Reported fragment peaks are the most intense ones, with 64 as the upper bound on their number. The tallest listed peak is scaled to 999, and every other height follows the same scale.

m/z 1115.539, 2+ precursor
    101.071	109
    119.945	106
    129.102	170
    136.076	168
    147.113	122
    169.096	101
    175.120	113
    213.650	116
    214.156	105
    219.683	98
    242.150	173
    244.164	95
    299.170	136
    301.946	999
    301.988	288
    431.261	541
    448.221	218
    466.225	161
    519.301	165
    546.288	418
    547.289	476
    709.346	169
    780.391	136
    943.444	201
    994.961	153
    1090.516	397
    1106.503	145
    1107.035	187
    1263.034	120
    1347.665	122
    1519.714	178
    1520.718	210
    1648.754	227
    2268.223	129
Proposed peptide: QLGPSVEGDSGLFYAYDGNLK
Certainty: 99%
Molecular formula: C100H148N24O34 | Neutral mass: 2229.063 Da | Order not fixed by the main ion series: Q1-L2, P4-V6, G8-D9, S10-L12, G18-L20
Ion assignments: a1 = 101.071 | y1-H2O = 129.102 | imm. Y = 136.076 | y1 = 147.113 | a2 = 214.156 | b2 = 242.150 | b3 = 299.170 | y4 = 431.261 | b5-NH3 = 466.225 | y5 = 546.288 | y6 = 709.346 | y7 = 780.391 | y8 = 943.444 | y19++ = 994.961 | y9 = 1090.516 | prec-NH3++ = 1107.035 | y12 = 1347.665 | y14 = 1519.714 | y14 isotope = 1520.718 | y15 = 1648.754

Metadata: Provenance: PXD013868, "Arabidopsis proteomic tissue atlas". Sample origin: Arabidopsis thaliana. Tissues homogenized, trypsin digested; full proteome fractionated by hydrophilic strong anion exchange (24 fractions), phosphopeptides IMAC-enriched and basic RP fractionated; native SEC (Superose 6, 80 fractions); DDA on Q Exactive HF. Proteins were proteolysed with trypsin. Note that the data were acquired on Q Exactive HF with HCD fragmentation.